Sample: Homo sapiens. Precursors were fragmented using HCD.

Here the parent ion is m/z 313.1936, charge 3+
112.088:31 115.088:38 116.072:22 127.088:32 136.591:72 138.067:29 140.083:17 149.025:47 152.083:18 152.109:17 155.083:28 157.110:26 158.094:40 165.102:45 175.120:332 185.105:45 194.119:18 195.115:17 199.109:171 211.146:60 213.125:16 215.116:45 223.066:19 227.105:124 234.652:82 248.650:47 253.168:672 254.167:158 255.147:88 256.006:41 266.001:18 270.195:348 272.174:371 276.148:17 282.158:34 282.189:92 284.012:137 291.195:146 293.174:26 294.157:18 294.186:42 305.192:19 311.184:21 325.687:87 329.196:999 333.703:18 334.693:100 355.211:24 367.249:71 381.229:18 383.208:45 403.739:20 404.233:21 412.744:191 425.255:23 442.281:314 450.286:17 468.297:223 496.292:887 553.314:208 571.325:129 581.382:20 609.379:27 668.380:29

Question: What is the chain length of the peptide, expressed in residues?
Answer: Length: 8 residues.

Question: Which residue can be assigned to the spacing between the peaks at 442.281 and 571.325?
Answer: Observed 129.044, residue mass 129.043, matched to glutamate (E).

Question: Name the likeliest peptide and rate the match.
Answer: LRPELGPR
ID confidence: 0.99

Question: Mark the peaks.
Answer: Imm-R-NH3 = 112.088 | b2-NH3++ = 127.088 | y2++ = 136.591 | internal GP = 155.083 | y1-H2O = 157.110 | y1-NH3 = 158.094 | y3++ = 165.102 | y1 = 175.120 | internal PE-CO = 199.109 | internal PE = 227.105 | b4++ = 248.650 | b2-NH3 = 253.168 | y2-NH3 = 255.147 | b2 = 270.195 | y2 = 272.174 | b5++ = 305.192 | y3-H2O = 311.184 | y6-H2O++ = 325.687 | y3 = 329.196 | b6++ = 333.703 | y6++ = 334.693 | b3 = 367.249 | internal RPE = 383.208 | y7-H2O++ = 403.739 | y7-NH3++ = 404.233 | y7++ = 412.744 | y4-NH3 = 425.255 | y4 = 442.281 | a4 = 468.297 | b4 = 496.292 | y5-H2O = 553.314 | y5 = 571.325 | a5 = 581.382 | b5 = 609.379 | y6 = 668.380

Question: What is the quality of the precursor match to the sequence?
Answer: m/z calculated: 313.1908. Resulting error: +9.0 ppm.